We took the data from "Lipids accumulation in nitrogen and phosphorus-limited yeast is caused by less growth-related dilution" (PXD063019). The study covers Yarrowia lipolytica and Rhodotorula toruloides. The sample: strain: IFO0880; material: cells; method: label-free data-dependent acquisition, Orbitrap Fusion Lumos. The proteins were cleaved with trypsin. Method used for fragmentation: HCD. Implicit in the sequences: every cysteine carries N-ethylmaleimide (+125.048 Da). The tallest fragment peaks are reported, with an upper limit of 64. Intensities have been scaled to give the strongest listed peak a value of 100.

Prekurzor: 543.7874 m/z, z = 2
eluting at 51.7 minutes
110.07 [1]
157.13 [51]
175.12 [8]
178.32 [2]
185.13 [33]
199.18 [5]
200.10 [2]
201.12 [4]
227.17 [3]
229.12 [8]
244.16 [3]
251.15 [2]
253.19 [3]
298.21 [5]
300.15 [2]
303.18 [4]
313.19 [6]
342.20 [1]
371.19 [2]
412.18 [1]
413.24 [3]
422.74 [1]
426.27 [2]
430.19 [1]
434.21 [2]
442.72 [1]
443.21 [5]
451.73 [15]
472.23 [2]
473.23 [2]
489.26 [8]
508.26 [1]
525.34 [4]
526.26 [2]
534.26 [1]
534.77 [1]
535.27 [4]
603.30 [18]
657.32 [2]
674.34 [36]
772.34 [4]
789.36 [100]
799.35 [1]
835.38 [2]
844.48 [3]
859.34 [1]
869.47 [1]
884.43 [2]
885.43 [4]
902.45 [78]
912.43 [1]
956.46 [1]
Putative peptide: ALIDANWQR
Estimated probability: 0.99
Formula: C48H75N15O14
Precursor mass error: -1.4 ppm
Intensity explained: 88%
Bond coverage: 8 of 8
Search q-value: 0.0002
Observed mass: 1085.560 Da
Order not fixed by the main ion series: none
What each peak is: 789.36 is y6 | 902.45 is y7 | 157.13 is a2 | 674.34 is y5 | 185.13 is b2 | 603.30 is y4 | 451.73 is y7^2 | 229.12 is ID internal | 489.26 is y3 | 175.12 is y1 | 298.21 is b3 | 443.21 is y7-NH3^2 | 199.18 is LI-CO internal | 772.34 is y6-NH3 | 303.18 is y2 | 535.27 is parent-NH3^2 | 885.43 is y7-NH3 | 201.12 is ID-CO internal | 227.17 is LI internal | 413.24 is b4 | 300.15 is IDA internal | 884.43 is y7-H2O | 508.26 is y8^2 | 442.72 is y7-H2O^2 | 342.20 is LID internal